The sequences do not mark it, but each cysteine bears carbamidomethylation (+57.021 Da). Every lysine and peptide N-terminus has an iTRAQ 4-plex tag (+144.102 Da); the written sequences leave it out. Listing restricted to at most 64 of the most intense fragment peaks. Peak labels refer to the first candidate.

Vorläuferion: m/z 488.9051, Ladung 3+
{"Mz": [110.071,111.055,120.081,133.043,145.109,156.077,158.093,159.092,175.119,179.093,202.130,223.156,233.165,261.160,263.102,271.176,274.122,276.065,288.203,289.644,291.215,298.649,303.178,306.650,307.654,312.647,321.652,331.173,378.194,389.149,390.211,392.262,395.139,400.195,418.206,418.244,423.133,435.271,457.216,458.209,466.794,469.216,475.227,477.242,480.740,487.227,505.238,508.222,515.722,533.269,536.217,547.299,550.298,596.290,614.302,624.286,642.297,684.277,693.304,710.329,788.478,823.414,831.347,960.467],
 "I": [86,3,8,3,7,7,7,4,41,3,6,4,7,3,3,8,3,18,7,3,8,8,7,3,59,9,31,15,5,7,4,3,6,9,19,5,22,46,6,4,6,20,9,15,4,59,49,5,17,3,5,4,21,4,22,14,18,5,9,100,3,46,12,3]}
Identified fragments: 175.12 = y1; 288.20 = y2; 435.27 = y3; 550.30 = y4; 710.33 = y5; 823.41 = y6; 960.47 = y7; 480.74 = y7++; 202.13 = b1; 331.17 = b2; 418.21 = b3; 505.24 = b4; 642.30 = b5; 321.65 = b5++; 378.19 = b6++; 458.21 = b7++; 515.72 = b8++; 158.09 = y1-NH3; 271.18 = y2-NH3; 418.24 = y3-NH3; 533.27 = y4-NH3; 693.30 = y5-NH3; 400.20 = b3-H2O; 487.23 = b4-H2O; 624.29 = b5-H2O; 312.65 = b5-H2O++; 303.18 = a2; 390.21 = a3; 477.24 = a4; 614.30 = a5; 233.17 = int. FI-CO; 261.16 = int. FI; 263.10 = int. DF; 274.12 = int. IC; 276.07 = int. CD; 389.15 = int. ICD; 423.13 = int. CDF; 536.22 = int. ICDF; 110.07 = imm(H); 120.08 = imm(F); 133.04 = imm(C(cam)); 145.11 = whole tag
Top hit: GESSHICDFIR
Conf.: near certain, 99%
Calculated mass: 1463.6949 Da | Precursor error: -1.0 ppm | Bonds covered: 10 of 10 | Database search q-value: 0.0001 | Source protein: Palmitoyl-protein thioesterase 1 (Ppt1, O88531) | Location: 154-164 | Neutral mass: 1463.693 Da | Peptide ends: one end was not made by the enzyme | Stretches of unproven order: none

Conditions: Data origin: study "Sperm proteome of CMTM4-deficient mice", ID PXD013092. The sample material stems from Mus musculus. Recorded for this sample: material: sperm; itraq mix: Cmtm4 knockout and wild type. Protease: trypsin. The mass spectrometer used for acquisition was Q Exactive.